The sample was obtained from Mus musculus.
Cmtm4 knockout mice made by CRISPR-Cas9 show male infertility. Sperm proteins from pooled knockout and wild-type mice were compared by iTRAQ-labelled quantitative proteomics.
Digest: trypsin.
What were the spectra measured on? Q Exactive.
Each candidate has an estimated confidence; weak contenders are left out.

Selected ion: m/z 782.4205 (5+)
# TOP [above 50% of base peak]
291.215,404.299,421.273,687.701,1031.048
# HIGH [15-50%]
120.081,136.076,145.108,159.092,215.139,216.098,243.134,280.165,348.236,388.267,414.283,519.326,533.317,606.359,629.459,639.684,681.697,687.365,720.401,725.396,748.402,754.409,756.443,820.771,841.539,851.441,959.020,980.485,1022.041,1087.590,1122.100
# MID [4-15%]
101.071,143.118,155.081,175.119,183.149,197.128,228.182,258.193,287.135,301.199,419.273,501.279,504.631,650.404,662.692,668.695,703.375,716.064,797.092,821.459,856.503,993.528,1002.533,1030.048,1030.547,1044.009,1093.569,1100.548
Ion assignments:
291.215	y1+
404.299	y2+
519.326	y3+
606.359	y4+
720.401	y5+
851.441	y6+
980.485	y7+
1093.569	y8+
258.193	b1+
629.459	b3+
841.539	b5+
421.273	b5++
650.404	b8++
756.443	b10++
504.631	b10+++
959.020	b13++
639.684	b13+++
1002.533	b14++
668.695	b14+++
1031.048	b15++
687.701	b15+++
1087.590	b16++
725.396	b16+++
754.409	b17+++
797.092	b18+++
820.771	b19+++
703.375	y5-NH3+
993.528	b14-H2O++
1022.041	b15-H2O++
1122.100	b17-H2O++
215.139	int(LE-CO)
216.098	int(SQ)
243.134	int(LE)
287.135	int(SQA)
101.071	imm. Q
120.081	imm. F
145.108	whole tag
Leading candidate: [+144.1021]-IVK[+144.1021]PN[+0.9840]GEK[+144.1021]PDEFESGISQALLELEMNSDLK[+144.1021], probability 98%
Modified residues: an iTRAQ 4-plex tag on the N-terminus, an iTRAQ 4-plex tag on K3, deamidation on N5, an iTRAQ 4-plex tag on K8 and an iTRAQ 4-plex tag on K30; Chemical formula: C161[13C]12H283N39[15N]4O56S; Calculated mass: 3907.0624 Da; Precursor mass error: +1.0 ppm; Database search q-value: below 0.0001; Protein's organism: Mus musculus; Order not shown by the fragments: V2-K3, P4-N5, G6-K8, P9-D10, E11-E13, L20-E22